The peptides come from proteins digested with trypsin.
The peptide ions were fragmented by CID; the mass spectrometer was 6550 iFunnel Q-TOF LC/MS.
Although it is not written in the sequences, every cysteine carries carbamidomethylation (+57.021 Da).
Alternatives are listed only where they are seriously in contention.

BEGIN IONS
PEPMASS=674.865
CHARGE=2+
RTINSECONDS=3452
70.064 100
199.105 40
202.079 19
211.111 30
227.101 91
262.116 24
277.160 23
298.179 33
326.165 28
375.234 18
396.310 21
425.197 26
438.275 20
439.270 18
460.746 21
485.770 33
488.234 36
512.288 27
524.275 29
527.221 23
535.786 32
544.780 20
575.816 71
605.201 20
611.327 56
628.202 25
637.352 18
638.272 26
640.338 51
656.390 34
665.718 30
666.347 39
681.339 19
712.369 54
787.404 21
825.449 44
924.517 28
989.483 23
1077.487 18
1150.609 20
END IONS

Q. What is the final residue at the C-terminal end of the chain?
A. Arginine (R).

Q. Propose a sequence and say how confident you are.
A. [Formyl]-VAPEVIAEHTVR
ID confidence: 85%
Not ruled out: something unlisted (confidence 15%)

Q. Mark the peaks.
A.
70.064	immonium P
199.105	b2+
227.101	PE internal
375.234	y3+
425.197	b4+
512.288	y4+
524.275	b5+
575.816	y10++
611.327	y11++
637.352	b6+
666.347	parent-NH3++
712.369	y6+
825.449	y7+
924.517	y8+
1150.609	y10+

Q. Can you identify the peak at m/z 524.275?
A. At m/z 524.275 the ion is b5+, which denotes the first 5 residues (VAPEV), charge 1+.

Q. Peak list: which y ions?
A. y3, y4, y6, y7, y8, y10 and y11.

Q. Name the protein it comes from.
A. Fructose-bisphosphate aldolase (L484_013807, W9R450, Morus notabilis), residues 238 to 249.